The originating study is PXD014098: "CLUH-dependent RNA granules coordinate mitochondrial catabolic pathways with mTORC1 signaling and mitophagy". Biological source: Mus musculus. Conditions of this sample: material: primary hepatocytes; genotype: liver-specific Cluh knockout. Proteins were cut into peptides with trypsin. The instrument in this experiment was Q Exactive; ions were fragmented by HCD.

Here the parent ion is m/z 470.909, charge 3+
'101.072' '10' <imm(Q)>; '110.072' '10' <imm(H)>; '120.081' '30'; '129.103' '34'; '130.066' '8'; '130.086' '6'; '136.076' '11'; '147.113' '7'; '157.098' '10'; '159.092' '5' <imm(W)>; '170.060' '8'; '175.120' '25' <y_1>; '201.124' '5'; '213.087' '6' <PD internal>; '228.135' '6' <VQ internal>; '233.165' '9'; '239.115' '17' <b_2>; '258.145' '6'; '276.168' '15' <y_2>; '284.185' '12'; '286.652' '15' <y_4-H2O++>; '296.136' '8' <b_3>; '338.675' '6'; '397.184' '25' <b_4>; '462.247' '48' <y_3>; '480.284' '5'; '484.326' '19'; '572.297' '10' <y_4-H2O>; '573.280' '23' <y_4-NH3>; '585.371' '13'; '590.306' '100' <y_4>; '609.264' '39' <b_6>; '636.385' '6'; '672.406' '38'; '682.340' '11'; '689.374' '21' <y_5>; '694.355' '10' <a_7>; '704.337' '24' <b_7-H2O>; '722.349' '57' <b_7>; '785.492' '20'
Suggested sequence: THGTPDLVQWTR, near certain
Mods: none
Calculated monoisotopic mass: 1409.7052 Da
Intensity explained: 64%
Cleavages seen: 9 of 11
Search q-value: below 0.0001
Protein: Sterol O-acyltransferase 2 (Soat2, O88908)
Protein positions: 31-42
Measured neutral mass: 1409.705 Da
Order not fixed by the main ion series: T1-H2, P5-D6
Likely co-fragmented peptide: GVISTPVIR [z=2] - 157.098: b_2; 484.326: y_4; 585.371: y_5; 672.406: y_6; 785.492: y_7